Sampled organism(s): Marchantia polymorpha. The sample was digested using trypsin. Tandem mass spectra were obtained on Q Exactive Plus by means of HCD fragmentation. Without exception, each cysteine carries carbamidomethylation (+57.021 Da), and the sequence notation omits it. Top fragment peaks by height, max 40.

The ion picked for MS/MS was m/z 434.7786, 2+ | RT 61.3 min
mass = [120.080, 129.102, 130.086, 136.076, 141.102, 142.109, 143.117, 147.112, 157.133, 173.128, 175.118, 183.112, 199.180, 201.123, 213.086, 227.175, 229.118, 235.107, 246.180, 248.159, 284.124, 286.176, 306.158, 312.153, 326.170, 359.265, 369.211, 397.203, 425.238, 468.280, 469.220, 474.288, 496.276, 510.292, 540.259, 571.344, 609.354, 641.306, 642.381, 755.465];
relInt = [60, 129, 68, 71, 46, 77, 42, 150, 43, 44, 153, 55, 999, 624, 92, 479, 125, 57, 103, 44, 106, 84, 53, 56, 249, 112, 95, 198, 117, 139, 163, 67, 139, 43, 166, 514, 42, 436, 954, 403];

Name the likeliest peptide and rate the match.
ILAPDLVK [99%]

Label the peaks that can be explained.
129.10 y(1)-H2O, 130.09 y(1)-NH3, 147.11 y(1), 199.18 a(2), 201.12 internal DL-CO, 213.09 internal PD, 227.18 b(2), 229.12 internal DL, 246.18 y(2), 284.12 internal APD, 286.18 y(5)^2, 326.17 internal PDL, 359.27 y(3), 425.24 internal PDLV, 474.29 y(4), 510.29 b(5), 571.34 y(5), 642.38 y(6), 755.47 y(7)

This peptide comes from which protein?
Anaphase-promoting complex subunit 1 (AXG93_402s1470, A0A176WCT0), residues 1900 to 1907 (shared; other genes: 1).

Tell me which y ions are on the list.
y1, y2, y3, y4, y5, y6 and y7.